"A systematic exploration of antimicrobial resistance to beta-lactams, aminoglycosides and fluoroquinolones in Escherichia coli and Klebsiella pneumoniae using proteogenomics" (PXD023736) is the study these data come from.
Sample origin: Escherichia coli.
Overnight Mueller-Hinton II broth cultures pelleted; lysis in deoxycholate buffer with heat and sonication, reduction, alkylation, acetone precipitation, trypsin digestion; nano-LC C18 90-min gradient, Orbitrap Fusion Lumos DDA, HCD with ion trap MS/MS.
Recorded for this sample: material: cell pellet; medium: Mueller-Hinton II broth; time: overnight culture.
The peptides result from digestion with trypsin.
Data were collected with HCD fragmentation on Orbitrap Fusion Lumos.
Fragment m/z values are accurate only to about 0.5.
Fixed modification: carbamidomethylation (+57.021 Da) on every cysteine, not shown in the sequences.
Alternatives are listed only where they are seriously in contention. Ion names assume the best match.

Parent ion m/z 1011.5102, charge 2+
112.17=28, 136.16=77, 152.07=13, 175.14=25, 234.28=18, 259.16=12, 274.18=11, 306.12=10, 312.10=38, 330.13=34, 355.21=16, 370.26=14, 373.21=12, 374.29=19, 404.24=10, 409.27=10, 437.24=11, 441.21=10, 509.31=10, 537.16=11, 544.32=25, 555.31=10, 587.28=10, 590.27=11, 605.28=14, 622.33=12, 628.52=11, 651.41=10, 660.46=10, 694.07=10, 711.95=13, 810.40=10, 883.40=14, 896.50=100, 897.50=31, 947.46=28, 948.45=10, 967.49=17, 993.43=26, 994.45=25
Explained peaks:
ion	m/z
b9	993.43
y2	234.28
b4	437.24
y6	590.27
a4	409.27
y4	404.24
b12(2+)	660.46
y13(2+) or b12-H2O(2+)	651.41
y12(2+) or b11-H2O(2+)	587.28
Best match: VSLHM(+15.99)HQGSPTQIADAVSK - 90%
Modifications: oxidation on M5; Elemental formula: C85H140N26O29S; Precursor mass error: +2.9 ppm; Intensity explained: 15%; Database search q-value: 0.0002; From protein: HTH-type transcriptional regulator CysB (cysB, P0A9F5); Taxon: Escherichia coli; Measured neutral mass: 2021.006 Da; Order taken from the database: V1-H4, M5-S9, P10-Q12, A14-D15, A16-V17, S18-K19